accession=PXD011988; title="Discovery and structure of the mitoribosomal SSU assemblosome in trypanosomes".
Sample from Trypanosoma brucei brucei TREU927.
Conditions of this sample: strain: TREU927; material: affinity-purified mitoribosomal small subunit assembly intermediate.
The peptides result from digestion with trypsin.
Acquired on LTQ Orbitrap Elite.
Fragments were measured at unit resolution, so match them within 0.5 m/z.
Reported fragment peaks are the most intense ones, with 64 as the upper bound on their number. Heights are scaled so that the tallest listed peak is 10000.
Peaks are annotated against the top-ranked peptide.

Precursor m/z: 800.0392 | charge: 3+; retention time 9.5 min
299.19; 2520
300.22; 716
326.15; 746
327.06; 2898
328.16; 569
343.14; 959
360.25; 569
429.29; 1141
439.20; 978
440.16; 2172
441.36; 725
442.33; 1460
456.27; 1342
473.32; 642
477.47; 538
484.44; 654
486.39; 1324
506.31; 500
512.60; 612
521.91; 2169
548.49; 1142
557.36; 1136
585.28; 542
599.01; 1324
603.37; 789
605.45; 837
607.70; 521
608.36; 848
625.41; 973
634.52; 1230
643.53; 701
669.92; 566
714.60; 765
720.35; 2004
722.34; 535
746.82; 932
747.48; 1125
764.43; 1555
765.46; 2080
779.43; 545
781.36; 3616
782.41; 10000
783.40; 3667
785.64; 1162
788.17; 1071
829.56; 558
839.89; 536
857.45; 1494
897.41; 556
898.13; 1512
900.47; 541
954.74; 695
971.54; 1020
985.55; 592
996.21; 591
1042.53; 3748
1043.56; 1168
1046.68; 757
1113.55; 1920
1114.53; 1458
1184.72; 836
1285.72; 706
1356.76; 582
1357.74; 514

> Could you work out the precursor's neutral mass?
2397.096 Da, obtained as 3 × (m/z − 1.00728).

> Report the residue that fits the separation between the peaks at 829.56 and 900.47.
A difference of 70.91 is observed; it matches alanine (A), residue mass 71.04.

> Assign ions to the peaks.
429.29 (y8^2 or y13^3), 473.32 (y5-H2O), 486.39 (b10^2), 521.91 (b11^2 or y10^2), 548.49 (b12-H2O^2), 557.36 (b12^2 or y11^2), 585.28 (b6-H2O), 599.01 (b13-H2O^2 or b19^3), 603.37 (b6), 605.45 (y6), 634.52 (b14-H2O^2 or y13-H2O^2), 714.60 (y15^2), 720.35 (y7), 785.64 (y17^2), 829.56 (b8), 839.89 (b18^2), 857.45 (y8), 897.41 (b19^2), 900.47 (b9), 954.74 (b20^2), 971.54 (b10), 985.55 (y9), 1042.53 (y10 or b11), 1046.68 (b22-H2O^2), 1113.55 (y11 or b12), 1184.72 (y12)

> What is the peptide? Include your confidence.
RSGNTSPEAAAATAAGQHDNTTGGR
Match probability: 0.99

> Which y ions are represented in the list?
y6, y7, y8, y9, y12, y15 and y17.

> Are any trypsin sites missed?
1, on the C-terminal side of R1.

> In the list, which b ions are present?
b6, b8, b9, b10, b18, b19 and b20.

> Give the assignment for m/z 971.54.
That peak, m/z 971.54, is b10: the first 10 residues (RSGNTSPEAA), charge 1+.